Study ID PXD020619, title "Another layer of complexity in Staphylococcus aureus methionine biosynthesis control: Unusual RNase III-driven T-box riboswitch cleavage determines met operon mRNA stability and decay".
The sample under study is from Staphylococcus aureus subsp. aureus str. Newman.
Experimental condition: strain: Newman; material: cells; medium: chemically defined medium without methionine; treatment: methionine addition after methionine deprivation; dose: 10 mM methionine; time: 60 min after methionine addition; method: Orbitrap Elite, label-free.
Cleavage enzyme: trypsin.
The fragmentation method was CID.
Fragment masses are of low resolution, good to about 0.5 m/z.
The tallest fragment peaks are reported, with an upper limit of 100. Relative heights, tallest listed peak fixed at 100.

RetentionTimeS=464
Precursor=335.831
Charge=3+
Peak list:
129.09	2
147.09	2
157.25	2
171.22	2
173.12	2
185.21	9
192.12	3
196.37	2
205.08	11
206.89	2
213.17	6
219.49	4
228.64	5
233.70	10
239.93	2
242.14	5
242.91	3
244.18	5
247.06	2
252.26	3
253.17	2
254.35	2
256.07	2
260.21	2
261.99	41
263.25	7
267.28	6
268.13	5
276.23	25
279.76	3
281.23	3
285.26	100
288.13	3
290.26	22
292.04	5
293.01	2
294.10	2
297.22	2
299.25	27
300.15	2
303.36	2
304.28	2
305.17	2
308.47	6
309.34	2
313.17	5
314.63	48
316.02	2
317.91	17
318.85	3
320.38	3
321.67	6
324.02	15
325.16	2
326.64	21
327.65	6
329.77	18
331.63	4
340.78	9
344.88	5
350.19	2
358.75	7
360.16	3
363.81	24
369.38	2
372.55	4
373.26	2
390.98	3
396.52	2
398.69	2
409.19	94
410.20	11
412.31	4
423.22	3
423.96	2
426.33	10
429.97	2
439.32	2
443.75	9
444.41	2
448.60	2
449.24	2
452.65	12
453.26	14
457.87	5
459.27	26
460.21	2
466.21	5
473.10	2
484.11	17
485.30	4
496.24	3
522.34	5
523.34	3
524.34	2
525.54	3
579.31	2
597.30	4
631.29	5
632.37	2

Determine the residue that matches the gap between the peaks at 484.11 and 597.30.
Spacing 113.19 -> leucine or isoleucine (L/I), residue mass 113.08.

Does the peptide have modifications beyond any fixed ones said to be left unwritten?
Yes, report oxidation on M7.

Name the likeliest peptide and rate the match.
TSHSAIM(ox)SR 0.99

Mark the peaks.
409.19,y3
205.08,y3^2
340.78,y6^2
452.65,y8^2
484.11,b5
597.30,b6
299.25,b6^2
443.75,y8-18^2
233.70,b5-18^2
290.26,b6-18^2
363.81,b7-18^2
261.99,y2 or y4^2
329.77,parent-18^3
410.20,y3 M+1
485.30,b5 M+1

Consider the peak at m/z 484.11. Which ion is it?
The ion b5 accounts for m/z 484.11: the first 5 residues (TSHSA), charge 1+.

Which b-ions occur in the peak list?
b5 and b6.

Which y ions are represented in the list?
y3, y6 and y8.